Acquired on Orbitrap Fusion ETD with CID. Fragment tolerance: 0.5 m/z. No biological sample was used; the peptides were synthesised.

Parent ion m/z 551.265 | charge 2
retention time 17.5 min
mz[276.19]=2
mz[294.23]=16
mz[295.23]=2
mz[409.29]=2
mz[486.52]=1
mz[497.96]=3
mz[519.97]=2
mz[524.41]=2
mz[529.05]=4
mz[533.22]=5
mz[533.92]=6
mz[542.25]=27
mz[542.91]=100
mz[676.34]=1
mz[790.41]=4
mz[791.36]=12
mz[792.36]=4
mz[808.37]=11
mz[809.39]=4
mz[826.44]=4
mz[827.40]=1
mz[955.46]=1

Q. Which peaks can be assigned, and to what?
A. 294.23 [y2]; 409.29 [y3]; 542.25 [prec-H2O++]; 676.34 [b6-NH3]; 790.41 [b7-H2O]; 791.36 [b7-NH3]; 792.36 [b7-NH3 M+1]; 808.37 [b7]; 826.44 [y7]; 827.40 [y7 M+1]

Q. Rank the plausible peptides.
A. QFSSKDDFK (99%)